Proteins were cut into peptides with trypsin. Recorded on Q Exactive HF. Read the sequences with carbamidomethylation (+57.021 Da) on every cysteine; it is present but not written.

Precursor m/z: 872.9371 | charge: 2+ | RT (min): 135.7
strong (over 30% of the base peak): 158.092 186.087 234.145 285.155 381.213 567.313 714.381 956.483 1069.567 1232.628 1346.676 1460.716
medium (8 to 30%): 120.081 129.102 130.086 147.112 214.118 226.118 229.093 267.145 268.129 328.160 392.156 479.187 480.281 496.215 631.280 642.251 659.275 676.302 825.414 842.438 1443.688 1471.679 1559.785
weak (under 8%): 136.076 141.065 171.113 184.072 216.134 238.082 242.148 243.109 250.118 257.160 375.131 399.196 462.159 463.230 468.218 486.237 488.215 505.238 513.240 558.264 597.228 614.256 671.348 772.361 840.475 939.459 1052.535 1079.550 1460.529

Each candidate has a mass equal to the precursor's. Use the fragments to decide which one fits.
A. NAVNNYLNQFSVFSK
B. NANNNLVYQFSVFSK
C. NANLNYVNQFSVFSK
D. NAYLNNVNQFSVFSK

A fits best. Counting the matched b and y ions gives 18 for A, 9 for B, 10 for C and 10 for D.

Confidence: firm, 99%
Peak identities:
120.081 F immonium
129.102 y1-18
130.086 y1-17
136.076 Y immonium
147.112 y1
158.092 a2
171.113 int AV
186.087 b2
214.118 int VN
216.134 y2-18
229.093 int NN
234.145 y2
243.109 int NQ
257.160 a3
267.145 b3-18
268.129 b3-17
285.155 b3
328.160 int VNN
381.213 y3
392.156 int NNY
399.196 b4
480.281 y4
496.215 b5-17
505.238 int NNYL
513.240 b5
567.313 y5
659.275 b6-17
676.302 b6
714.381 y6
772.361 b7-17
825.414 y7-17
842.438 y7
939.459 y8-17
956.483 y8
1052.535 y9-17
1069.567 y9
1232.628 y10
1346.676 y11
1443.688 y12-17
1460.716 y12
1559.785 y13